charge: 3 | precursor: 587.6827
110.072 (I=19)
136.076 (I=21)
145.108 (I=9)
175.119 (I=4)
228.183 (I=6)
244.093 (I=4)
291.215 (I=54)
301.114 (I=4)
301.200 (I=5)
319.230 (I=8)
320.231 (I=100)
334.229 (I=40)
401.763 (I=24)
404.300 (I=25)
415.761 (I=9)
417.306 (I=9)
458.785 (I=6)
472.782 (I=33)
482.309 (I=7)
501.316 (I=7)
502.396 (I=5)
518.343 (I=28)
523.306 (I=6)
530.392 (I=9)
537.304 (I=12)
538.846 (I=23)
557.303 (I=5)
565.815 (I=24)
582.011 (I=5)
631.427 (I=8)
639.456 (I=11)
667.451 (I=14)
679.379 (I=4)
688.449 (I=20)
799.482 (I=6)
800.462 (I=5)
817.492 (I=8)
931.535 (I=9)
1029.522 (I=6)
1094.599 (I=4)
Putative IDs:
1. (itraq4)-K(itraq4)LHYNEGLNIK(itraq4) | secure
Chemical formula: C72[13C]9H133N20[15N]3O20 | Matched intensity: 68% | Cleavages seen: 10 of 10 | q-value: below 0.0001 | Neutral mass: 1760.026 Da
Matched peaks:
  291.215 y1
  404.300 y2
  518.343 y3
  631.427 y4
  688.449 y5
  817.492 y6
  931.535 y7
  1094.599 y8
  417.306 b1
  530.392 b2
  667.451 b3
  334.229 b3^2+
  415.761 b4^2+
  472.782 b5^2+
  537.304 b6^2+
  565.815 b7^2+
  679.379 b9^2+
  501.316 y3-17
  799.482 y6-18
  800.462 y6-17
  557.303 b7-17^2+
  502.396 a2
  639.456 a3
  582.011 parent-17^3+
  244.093 internal-NE
  301.114 internal-NEG
  110.072 Imm-H
  136.076 Imm-Y
  145.108 tag ion

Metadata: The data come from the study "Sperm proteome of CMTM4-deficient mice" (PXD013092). The sample analysed here came from Mus musculus. Recorded for this sample: material: sperm; itraq mix: Cmtm4 knockout and wild type. Cleavage enzyme: trypsin. For these measurements the instrument was Q Exactive.